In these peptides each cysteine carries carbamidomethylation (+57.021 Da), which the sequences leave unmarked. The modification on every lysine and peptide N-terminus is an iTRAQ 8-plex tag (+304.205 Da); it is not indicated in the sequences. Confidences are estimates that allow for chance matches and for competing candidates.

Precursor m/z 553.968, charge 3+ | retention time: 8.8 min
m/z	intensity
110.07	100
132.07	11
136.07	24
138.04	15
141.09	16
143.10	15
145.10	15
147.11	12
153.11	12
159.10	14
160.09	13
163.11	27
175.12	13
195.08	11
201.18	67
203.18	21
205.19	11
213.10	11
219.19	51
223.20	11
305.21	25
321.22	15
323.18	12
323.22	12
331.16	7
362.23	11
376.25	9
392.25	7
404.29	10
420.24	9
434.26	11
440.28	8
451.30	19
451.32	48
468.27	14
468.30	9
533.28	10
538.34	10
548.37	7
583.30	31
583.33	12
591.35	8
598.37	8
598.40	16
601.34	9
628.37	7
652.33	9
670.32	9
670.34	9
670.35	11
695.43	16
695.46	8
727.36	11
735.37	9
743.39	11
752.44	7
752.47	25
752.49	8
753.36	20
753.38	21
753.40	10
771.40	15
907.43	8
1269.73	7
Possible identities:
1) YDSTHGPFK	high
Modifications: only the fixed ones
Chemical formula: C62[13C]14H114N18[15N]2O21
Calculated mass: 1658.8878 Da
Neutral mass: 1658.882 Da
Order not shown by the fragments: T4-H5
Fragment annotation: imm H (110.07) | imm Y (136.07) | a1 (440.28) | y1 (451.32) | b1 (468.27) | b2 (583.30) | y2 (598.40) | b3-H2O (652.33) | b3 (670.34) | y3 (695.43) | y4 (752.47) | b4-H2O (753.38)

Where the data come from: Origin (species): Arachis hypogaea. The peptides come from proteins digested with trypsin. Instrument used: TripleTOF 5600.